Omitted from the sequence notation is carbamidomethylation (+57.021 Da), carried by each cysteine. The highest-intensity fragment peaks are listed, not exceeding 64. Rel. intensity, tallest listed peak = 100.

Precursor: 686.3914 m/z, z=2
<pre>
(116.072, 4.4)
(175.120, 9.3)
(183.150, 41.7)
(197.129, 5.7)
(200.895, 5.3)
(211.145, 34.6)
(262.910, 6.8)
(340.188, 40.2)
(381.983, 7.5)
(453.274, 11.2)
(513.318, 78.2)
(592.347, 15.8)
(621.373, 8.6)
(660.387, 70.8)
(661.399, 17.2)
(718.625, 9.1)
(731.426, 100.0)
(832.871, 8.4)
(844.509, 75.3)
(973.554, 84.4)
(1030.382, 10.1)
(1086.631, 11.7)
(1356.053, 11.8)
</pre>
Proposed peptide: TSPLELAFPLQR
Certainty: 99%
Not ruled out: none found
Mods: none; Calculated monoisotopic mass: 1370.7558 Da; Intensity explained: 86%; Precursor neutral mass: 1370.768 Da
Matched peaks:
175.120,y1
183.150,int. PL-CO
211.145,int. PL
340.188,int. PLE
453.274,int. PLEL
513.318,y4
592.347,y10²⁺
660.387,y5
731.426,y6
844.509,y7
973.554,y8
1086.631,y9

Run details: The analysed material came from Homo sapiens. Cleaved with trypsin. Ion dissociation was performed by HCD.